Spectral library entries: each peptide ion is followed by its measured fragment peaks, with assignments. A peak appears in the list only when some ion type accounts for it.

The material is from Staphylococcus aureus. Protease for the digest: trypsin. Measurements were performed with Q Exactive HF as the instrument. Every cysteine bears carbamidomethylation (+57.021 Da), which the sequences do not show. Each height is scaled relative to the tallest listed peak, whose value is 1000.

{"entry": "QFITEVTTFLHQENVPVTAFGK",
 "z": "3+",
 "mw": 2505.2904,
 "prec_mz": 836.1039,
 "mzs": [186.124, 187.108, 204.134, 248.139, 258.124, 259.108, 276.134, 280.164, 298.176, 351.203, 369.213, 371.211, 372.191, 389.218, 422.240, 523.287, 663.843, 700.366, 719.408, 885.449, 932.518, 1061.562, 1172.593, 1189.621, 1326.680],
 "intensities": [156, 106, 516, 725, 522, 132, 351, 292, 208, 686, 164, 122, 186, 162, 303, 424, 162, 135, 1000, 189, 113, 183, 151, 147, 254],
 "annotation": ["y2-H2O", "y2-NH3", "y2", "a2", "b2-H2O", "b2-NH3", "b2", "int(PVT-H2O)", "int(PVT)", "y3", "int(PVTA)", "b3-H2O", "b3-NH3", "b3", "y4", "y5", "y12++", "b6-H2O", "y7", "b15-H2O++", "y9", "y10", "y11-NH3", "y11", "y12"]}
Assignment confidence: 99%

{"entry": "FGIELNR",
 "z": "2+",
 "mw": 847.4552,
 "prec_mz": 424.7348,
 "mzs": [84.045, 86.097, 87.056, 102.055, 112.087, 120.081, 143.118, 158.093, 171.113, 175.119, 177.102, 200.139, 205.097, 215.139, 225.123, 228.134, 243.135, 272.135, 289.162, 402.246, 531.289, 644.371, 701.396],
 "intensities": [65, 953, 33, 46, 24, 1000, 62, 39, 32, 226, 63, 85, 64, 70, 17, 21, 29, 44, 35, 67, 102, 25, 58],
 "annotation": ["E-H2O immonium", "L/I immonium", "N immonium", "E immonium", "R-NH3 immonium", "F immonium", "int(GI-CO)", "y1-NH3", "int(GI)", "y1", "a2", "int(LN-CO)", "b2", "int(IE-CO)", "int(IE-H2O)", "int(LN)", "int(IE)", "y2-NH3", "y2", "y3", "y4", "y5", "y6"]}
Assignment confidence: 99%

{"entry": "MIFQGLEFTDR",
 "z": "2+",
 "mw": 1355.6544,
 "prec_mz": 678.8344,
 "mzs": [101.071, 102.055, 104.053, 112.087, 120.081, 143.118, 158.092, 171.113, 175.119, 186.087, 217.083, 217.137, 231.114, 233.165, 243.134, 245.132, 249.123, 261.160, 272.135, 273.119, 276.134, 282.144, 290.146, 299.172, 300.155, 333.155, 374.166, 391.193, 474.232, 521.237, 538.262, 649.294, 667.304, 780.388, 820.384, 837.410, 947.459, 948.443, 965.468, 1112.537, 1225.622],
 "intensities": [40, 26, 176, 50, 852, 48, 96, 46, 593, 34, 30, 1000, 31, 43, 21, 270, 24, 29, 63, 47, 140, 24, 31, 31, 43, 86, 39, 56, 51, 71, 206, 34, 138, 76, 24, 519, 33, 179, 134, 260, 19],
 "annotation": ["Q immonium", "E immonium", "M immonium", "R-NH3 immonium", "F immonium", "int(GL-CO)", "y1-NH3", "int(GL)", "y1", "int(QG)", "int(TD)", "a2", "int(FT-H2O)", "int(IF-CO)", "int(LE)", "b2", "int(FT)", "int(IF)", "y2-H2O", "y2-NH3", "int(FQ)", "int(GLE-H2O)", "y2", "int(QGL)", "int(GLE)", "int(FQG)", "y3-NH3", "y3", "y8-H2O++", "y4-NH3", "y4", "y5-H2O", "y5", "y6", "y7-NH3", "y7", "y8-H2O", "y8-NH3", "y8", "y9", "y10"]}
Assignment confidence: 99%